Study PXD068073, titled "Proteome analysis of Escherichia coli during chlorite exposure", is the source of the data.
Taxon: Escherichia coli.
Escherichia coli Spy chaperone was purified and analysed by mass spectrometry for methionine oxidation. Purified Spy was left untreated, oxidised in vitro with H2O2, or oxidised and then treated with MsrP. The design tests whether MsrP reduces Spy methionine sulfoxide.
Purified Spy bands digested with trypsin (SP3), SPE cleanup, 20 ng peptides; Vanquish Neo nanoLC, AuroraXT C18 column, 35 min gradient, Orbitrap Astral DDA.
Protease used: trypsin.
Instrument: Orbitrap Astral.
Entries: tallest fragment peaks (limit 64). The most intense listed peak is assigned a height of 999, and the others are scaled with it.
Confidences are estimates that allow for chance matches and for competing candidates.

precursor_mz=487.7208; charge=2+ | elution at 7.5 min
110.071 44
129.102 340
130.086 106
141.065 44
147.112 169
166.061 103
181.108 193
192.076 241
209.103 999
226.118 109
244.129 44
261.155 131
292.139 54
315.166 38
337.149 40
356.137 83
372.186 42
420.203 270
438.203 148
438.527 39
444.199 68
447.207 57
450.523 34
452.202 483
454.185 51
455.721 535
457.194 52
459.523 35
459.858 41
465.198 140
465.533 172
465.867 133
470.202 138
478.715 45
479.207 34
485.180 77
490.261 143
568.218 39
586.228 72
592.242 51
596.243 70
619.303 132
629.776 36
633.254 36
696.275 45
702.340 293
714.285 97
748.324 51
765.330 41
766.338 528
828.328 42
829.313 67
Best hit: AHM[Oxidation]ETQNK - confident
Modifications: oxidation on M3 | Elemental formula: C38H63N13O15S | Share of listed intensity explained: 72% | Bonds covered: 7 of 7 | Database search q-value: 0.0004 | Protein's organism: Escherichia coli | Termini: one end was not made by the enzyme | Order taken from the database: none
Fragment ions: [(110.071, "H immonium"), (129.102, "y1-H2O"), (130.086, "y1-NH3"), (147.112, "y1"), (181.108, "a2"), (209.103, "b2"), (244.129, "y2-NH3"), (261.155, "y2"), (292.139, "b3-CH4SO"), (356.137, "b3"), (372.186, "y3-NH3"), (420.203, "y7-CH4SO++"), (452.202, "y7++"), (455.721, "precursor-CH4SO++"), (478.715, "precursor-H2O++"), (479.207, "precursor-NH3++"), (485.180, "b4"), (490.261, "y4"), (568.218, "b5-H2O"), (586.228, "b5"), (619.303, "y5"), (696.275, "b6-H2O"), (702.340, "y6-CH4SO"), (714.285, "b6"), (748.324, "y6-H2O"), (766.338, "y6"), (828.328, "b7")]